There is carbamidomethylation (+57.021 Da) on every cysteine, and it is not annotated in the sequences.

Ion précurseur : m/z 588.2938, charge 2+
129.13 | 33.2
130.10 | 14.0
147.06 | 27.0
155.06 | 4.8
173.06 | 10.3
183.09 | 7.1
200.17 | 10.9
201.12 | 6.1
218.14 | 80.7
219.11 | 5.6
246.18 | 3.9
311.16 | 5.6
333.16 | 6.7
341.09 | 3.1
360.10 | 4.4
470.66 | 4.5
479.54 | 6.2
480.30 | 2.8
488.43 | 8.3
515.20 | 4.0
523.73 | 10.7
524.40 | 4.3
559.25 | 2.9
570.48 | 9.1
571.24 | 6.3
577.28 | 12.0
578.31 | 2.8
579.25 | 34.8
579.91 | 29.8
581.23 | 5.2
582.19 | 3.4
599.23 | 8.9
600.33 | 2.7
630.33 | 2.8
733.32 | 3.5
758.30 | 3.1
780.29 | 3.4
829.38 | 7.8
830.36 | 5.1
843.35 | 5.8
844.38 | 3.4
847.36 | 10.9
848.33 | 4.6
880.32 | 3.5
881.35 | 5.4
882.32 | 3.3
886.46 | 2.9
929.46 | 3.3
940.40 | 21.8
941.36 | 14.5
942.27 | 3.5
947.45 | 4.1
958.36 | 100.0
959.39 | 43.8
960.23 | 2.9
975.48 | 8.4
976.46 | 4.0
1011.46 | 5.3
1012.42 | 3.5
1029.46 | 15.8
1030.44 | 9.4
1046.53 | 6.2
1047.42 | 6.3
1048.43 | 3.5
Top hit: EAQNRPFDAK
Probability correct: 99%
Modifications: none; Calculated mass: 1174.5731 Da; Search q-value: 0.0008; Protein: Myosin-2 (MYH2, Q9UKX2); Location: 26-35; Neutral mass: 1174.573 Da; Cleavage: one end was not made by the enzyme; Stretches of unproven order: P6-F7
What each peak is: 129.13 y1-H2O, 147.06 y1, 173.06 a2, 183.09 b2-H2O, 200.17 y2-H2O, 218.14 y2, 311.16 b3-H2O, 333.16 y3, 488.43 y8^2, 523.73 y9^2, 559.25 y5-H2O, 577.28 y5, 578.31 y5 isotope, 579.25 prec-H2O^2, 581.23 b5-H2O, 599.23 b5, 600.33 b5 isotope, 733.32 y6, 829.38 y7-H2O, 843.35 b7, 844.38 b7 isotope, 847.36 y7, 848.33 y7 isotope, 940.40 b8-H2O, 958.36 b8, 959.39 b8 isotope, 975.48 y8, 976.46 y8 isotope, 1011.46 b9-H2O, 1029.46 b9, 1030.44 b9 isotope, 1046.53 y9

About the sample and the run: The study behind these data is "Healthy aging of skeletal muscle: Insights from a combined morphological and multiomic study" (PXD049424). The sample was prepared from Homo sapiens. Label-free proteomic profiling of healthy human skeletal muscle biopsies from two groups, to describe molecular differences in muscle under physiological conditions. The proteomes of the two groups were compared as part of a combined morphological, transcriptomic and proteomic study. Sample details: material: skeletal muscle biopsy; clinical group: healthy (no neuromuscular disorder); extract: whole tissue protein lysate, tryptic digest. Digestion: trypsin. Mass spectrometer Orbitrap Fusion Lumos, fragmentation HCD. The fragment scans are low resolution (about ±0.5 m/z).